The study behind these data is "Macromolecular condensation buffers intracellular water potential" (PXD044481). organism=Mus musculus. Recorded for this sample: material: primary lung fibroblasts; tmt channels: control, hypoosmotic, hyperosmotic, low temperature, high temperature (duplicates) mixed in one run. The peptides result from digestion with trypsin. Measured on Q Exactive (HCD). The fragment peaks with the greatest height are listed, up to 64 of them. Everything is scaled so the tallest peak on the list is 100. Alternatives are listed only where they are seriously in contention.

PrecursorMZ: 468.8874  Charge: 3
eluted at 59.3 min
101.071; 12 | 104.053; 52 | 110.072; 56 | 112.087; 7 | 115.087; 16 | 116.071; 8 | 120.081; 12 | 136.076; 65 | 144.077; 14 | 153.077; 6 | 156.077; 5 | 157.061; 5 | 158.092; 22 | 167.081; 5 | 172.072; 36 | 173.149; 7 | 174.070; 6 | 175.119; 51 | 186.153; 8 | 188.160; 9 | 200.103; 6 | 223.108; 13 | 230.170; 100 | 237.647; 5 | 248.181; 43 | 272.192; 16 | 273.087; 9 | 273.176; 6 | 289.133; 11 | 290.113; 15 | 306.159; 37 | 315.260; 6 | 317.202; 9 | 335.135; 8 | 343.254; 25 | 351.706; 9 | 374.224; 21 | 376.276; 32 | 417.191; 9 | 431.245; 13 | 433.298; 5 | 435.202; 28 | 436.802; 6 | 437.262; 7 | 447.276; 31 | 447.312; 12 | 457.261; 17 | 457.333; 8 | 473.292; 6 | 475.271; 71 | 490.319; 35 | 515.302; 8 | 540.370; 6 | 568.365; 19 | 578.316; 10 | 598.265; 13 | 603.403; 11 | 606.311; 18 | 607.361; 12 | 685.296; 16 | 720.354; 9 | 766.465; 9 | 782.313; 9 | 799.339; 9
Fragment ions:
* 230.170 = whole tag
* 475.271 = b3
* 136.076 = imm(Y)
* 104.053 = imm(M)
* 175.119 = y1
* 306.159 = y2
* 447.276 = a3
* 435.202 = y3
* 158.092 = y1-17
* 374.224 = b2
* 606.311 = b4
* 457.261 = b3-18
* 685.296 = y5
* 598.265 = y4
* 289.133 = y2-17
* 578.316 = a4
* 799.339 = y6
* 720.354 = b5
* 782.313 = y6-17
* 417.191 = y3-18
* 317.202 = b1
* 112.087 = imm(R-17)
Ranked matches:
1. (tmt)-SGTMNSYEMR, 99%
Elemental formula: C54[13C]4H94N15[15N]O20S2 | Calculated mass: 1403.6376 Da | Mass error: +2.0 ppm | Share of listed intensity explained: 52% | Cleavages seen: 9 of 9 | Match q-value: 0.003 | Species: Mus musculus | Measured neutral mass: 1403.640 Da